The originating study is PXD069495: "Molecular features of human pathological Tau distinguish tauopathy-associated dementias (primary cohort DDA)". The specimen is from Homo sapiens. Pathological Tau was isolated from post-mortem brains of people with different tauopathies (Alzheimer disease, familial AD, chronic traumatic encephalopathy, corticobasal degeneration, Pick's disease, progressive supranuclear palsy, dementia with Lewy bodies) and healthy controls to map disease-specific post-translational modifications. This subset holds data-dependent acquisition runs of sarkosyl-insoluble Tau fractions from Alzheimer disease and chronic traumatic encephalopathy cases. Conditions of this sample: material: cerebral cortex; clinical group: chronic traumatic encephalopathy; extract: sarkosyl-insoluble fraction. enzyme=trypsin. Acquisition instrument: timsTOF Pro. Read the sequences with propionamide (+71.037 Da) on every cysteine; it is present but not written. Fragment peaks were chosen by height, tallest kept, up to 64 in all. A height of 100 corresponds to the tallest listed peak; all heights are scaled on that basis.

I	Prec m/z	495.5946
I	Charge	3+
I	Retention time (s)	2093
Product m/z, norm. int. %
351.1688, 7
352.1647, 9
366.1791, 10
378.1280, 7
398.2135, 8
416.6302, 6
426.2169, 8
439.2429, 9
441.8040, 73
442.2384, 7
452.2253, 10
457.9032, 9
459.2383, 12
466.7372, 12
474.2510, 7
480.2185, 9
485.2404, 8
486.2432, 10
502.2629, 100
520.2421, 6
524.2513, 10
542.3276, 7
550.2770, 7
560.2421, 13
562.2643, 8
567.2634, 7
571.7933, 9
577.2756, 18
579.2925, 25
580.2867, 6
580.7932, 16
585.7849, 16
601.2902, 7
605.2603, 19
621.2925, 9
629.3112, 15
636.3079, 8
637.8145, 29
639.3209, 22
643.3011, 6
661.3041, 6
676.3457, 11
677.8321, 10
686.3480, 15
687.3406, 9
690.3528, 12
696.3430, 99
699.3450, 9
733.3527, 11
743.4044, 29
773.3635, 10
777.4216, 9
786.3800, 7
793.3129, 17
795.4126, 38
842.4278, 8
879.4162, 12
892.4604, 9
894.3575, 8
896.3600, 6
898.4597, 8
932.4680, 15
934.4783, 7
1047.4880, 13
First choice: LPNLDHVGHPTER - firm, 99%
Elemental formula: C64H101N21O20 | Calculated mass: 1483.7532 Da | Taxon: Homo sapiens | Neutral mass: 1483.762 Da
Peak annotations: 502.2629 y4; 639.3209 y5; 696.3430 y6; 795.4126 y7; 398.2135 y7 2+; 932.4680 y8; 466.7372 y8 2+; 1047.4880 y9; 524.2513 y9 2+; 580.7932 y10 2+; 637.8145 y11 2+; 686.3480 y12 2+; 690.3528 b6; 485.2404 y4-NH3; 571.7933 y10-H2O 2+; 677.8321 y12-NH3 2+; 366.1791 int LDH; 480.2185 int NLDH; 577.2756 int PNLDH